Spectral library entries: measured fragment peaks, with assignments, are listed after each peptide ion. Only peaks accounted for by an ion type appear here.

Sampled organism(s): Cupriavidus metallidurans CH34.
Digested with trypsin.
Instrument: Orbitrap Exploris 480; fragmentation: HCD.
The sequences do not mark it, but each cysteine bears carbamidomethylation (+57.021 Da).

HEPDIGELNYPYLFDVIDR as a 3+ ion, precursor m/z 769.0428
175.119, 0.547 y1+
267.108, 0.223 b2+
502.298, 0.254 y4+
512.234, 0.093 internal PDIGE
569.301, 0.091 y9++
592.272, 0.131 b5+
617.326, 0.162 y5+
649.292, 0.120 b6+
764.394, 0.389 y6+
778.336, 0.429 b7+
877.476, 0.350 y7+
891.420, 0.189 b8+
1005.464, 0.360 b9+
1040.542, 0.298 y8+
1137.593, 1.000 y9+
1168.526, 0.142 b10+
Match probability: 0.99